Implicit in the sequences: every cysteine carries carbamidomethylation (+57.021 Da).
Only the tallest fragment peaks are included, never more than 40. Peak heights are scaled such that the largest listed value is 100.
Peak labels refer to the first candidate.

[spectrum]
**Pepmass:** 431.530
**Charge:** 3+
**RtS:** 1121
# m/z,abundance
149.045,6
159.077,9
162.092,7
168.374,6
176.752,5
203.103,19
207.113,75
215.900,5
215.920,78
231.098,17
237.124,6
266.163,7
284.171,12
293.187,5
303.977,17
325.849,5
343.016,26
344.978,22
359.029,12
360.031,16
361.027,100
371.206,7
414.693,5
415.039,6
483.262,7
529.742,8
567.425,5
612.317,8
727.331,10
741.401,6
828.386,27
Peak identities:
mz,ion
207.113,a2
828.386,y7
284.171,y2
727.331,y6
612.317,y5
529.742,y9^2
483.262,y4
266.163,y2-H2O
414.693,y7^2
Candidate: SFTETDEAQHK
Conf.: confident
Close rivals: nothing close
Formula: C54H81N15O22
Theoretical neutral mass: 1291.5681 Da
Bonds covered: 6 of 10
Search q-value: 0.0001
Precursor neutral mass: 1291.568 Da

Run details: Source organism: Danio rerio. Experimental condition: material: photoreceptor outer segments (retina); genotype: bbs1 knockout; time: adult, 5 months; extract: sucrose gradient enriched outer segments. Proteolysis was carried out with trypsin. Note that the data were acquired on Q Exactive HF with HCD fragmentation.